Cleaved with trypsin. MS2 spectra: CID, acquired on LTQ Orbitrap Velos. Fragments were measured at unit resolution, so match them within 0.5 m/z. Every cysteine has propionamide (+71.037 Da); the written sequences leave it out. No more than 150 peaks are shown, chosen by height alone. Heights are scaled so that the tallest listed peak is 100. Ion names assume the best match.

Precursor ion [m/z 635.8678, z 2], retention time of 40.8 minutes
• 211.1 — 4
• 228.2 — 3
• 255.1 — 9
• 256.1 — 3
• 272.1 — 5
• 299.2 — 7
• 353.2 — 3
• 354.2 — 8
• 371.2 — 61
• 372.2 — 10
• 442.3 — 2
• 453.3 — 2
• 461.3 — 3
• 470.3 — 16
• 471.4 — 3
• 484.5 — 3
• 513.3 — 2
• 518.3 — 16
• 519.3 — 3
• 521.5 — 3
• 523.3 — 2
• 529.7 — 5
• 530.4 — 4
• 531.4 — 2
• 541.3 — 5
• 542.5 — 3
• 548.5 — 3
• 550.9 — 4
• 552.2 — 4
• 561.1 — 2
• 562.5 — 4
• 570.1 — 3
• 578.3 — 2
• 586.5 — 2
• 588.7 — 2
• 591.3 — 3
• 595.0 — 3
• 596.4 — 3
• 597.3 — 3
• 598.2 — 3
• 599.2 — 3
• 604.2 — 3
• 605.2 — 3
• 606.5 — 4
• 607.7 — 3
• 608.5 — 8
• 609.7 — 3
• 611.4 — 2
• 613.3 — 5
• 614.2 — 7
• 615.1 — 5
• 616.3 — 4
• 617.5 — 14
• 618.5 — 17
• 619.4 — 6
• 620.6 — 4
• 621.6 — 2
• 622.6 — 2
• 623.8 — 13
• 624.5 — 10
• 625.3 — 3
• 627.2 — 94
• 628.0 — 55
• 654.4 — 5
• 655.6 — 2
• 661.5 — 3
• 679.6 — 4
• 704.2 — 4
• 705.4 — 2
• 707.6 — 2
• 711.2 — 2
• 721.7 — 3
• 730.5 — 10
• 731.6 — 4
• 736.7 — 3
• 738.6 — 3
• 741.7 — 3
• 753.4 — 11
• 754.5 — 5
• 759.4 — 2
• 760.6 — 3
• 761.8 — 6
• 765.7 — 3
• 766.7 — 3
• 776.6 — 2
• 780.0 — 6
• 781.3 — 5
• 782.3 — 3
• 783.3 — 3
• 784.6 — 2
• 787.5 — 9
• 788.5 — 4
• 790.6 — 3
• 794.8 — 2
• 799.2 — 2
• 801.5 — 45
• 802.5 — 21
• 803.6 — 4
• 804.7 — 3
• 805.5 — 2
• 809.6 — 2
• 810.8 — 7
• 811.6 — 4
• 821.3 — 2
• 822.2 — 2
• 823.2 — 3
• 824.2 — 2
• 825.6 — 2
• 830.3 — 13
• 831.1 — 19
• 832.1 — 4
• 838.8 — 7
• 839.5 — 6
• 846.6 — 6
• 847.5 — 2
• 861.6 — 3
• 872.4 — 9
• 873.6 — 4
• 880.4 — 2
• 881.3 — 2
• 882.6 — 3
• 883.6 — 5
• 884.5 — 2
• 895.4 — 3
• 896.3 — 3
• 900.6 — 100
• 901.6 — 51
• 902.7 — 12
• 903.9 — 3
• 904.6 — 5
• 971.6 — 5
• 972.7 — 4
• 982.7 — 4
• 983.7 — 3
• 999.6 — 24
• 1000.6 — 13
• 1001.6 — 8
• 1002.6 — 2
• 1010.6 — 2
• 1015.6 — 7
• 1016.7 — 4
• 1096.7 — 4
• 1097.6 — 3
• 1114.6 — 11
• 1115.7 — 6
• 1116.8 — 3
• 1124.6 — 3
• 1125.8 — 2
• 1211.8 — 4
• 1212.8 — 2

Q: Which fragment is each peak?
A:
- a2, 228.2
- y2-NH3, 255.1
- y2, 272.1
- b3 or y3, 371.2
- b4-NH3, 453.3
- b4, 470.3
- b4 iso1, 471.4
- b6, 624.5
- b6 iso1, 625.3
- parent-H2O²⁺, 627.2
- b7, 787.5
- b7 iso1, 788.5
- y7, 801.5
- y7 iso1, 802.5
- y8, 900.6
- y8 iso1, 901.6
- b9, 999.6
- b9 iso1, 1000.6
- y9, 1015.6
- y9 iso1, 1016.7
- y10, 1114.6
- y10 iso1, 1115.7

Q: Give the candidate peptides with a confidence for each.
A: RVDVPGYLVPR
Estimated probability: 99%
Other candidates: nothing close

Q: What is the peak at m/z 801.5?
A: m/z 801.5 is assigned as y7, that is, the last 7 residues (PGYLVPR), charge 1+.

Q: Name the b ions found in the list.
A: b4, b6, b7 and b9.